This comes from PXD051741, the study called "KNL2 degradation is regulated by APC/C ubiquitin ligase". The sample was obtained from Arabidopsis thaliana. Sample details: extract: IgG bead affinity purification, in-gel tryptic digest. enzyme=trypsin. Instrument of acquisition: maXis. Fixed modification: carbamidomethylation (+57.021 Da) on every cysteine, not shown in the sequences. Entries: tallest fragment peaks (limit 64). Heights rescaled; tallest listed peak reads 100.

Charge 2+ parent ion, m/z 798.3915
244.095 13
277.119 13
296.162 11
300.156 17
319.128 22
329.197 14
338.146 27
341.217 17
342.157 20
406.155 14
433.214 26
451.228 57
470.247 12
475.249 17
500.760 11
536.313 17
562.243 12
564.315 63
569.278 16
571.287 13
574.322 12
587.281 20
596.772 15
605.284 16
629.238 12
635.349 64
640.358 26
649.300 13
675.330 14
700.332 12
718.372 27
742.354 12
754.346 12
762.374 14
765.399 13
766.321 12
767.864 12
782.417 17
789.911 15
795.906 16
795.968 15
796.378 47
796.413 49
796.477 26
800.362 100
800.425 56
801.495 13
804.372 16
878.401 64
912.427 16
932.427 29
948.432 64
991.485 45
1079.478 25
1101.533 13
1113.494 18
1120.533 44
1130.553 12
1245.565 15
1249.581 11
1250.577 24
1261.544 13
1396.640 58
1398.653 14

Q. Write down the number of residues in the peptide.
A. 13 residues long.

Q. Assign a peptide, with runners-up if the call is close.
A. AKFEELCSDLLDR
ID confidence: 99%

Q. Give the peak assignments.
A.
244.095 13 unknown
277.119 13 unknown
296.162 11 unknown
300.156 17 unknown
319.128 22 unknown
329.197 14 b3-H2O
338.146 27 unknown
341.217 17 unknown
342.157 20 unknown
406.155 14 unknown
433.214 26 unknown
451.228 57 unknown
470.247 12 unknown
475.249 17 unknown
500.760 11 unknown
536.313 17 unknown
562.243 12 unknown
564.315 63 unknown
569.278 16 unknown
571.287 13 unknown
574.322 12 unknown
587.281 20 b5-H2O
596.772 15 unknown
605.284 16 b5
629.238 12 unknown
635.349 64 unknown
640.358 26 unknown
649.300 13 unknown
675.330 14 unknown
700.332 12 unknown
718.372 27 b6
742.354 12 unknown
754.346 12 y12-NH3++
762.374 14 unknown
765.399 13 unknown
766.321 12 unknown
767.864 12 unknown
782.417 17 unknown
789.911 15 unknown
795.906 16 unknown
795.968 15 unknown
796.378 47 unknown
796.413 49 unknown
796.477 26 unknown
800.362 100 unknown
800.425 56 unknown
801.495 13 unknown
804.372 16 unknown
878.401 64 b7
912.427 16 unknown
932.427 29 unknown
948.432 64 b8-NH3
991.485 45 y8
1079.478 25 unknown
1101.533 13 unknown
1113.494 18 unknown
1120.533 44 y9
1130.553 12 unknown
1245.565 15 unknown
1249.581 11 y10
1250.577 24 unknown
1261.544 13 unknown
1396.640 58 y11
1398.653 14 unknown

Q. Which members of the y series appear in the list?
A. y8, y9, y10 and y11.

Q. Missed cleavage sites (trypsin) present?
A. Yes: after K2 (1 in all).